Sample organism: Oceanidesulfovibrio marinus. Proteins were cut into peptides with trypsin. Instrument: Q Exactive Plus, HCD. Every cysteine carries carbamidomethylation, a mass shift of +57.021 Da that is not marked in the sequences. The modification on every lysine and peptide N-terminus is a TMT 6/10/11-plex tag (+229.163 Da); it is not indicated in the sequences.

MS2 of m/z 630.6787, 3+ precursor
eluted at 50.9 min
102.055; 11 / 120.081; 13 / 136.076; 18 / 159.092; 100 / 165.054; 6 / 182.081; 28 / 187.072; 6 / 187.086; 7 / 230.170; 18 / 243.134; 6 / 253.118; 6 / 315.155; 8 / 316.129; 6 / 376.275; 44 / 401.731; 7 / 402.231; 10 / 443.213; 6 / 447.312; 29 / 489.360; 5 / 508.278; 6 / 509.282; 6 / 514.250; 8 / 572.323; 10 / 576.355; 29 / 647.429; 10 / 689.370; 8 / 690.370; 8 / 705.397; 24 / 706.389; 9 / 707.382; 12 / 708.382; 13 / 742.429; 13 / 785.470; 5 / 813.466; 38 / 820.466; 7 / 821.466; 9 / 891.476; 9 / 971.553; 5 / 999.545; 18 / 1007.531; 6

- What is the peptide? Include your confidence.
  VQDLGAWWEEAK 99%

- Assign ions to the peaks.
  y1 at 376.28, y2 at 447.31, y3 at 576.36, y4 at 705.40, y5 at 891.48, b3 at 572.32, b5 at 742.43, b6 at 813.47, b7 at 999.55, a6 at 785.47, a7 at 971.55, int WE at 316.13, imm E at 102.06, imm W at 159.09, tag ion at 230.17

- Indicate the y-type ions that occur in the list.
  y1, y2, y3, y4 and y5.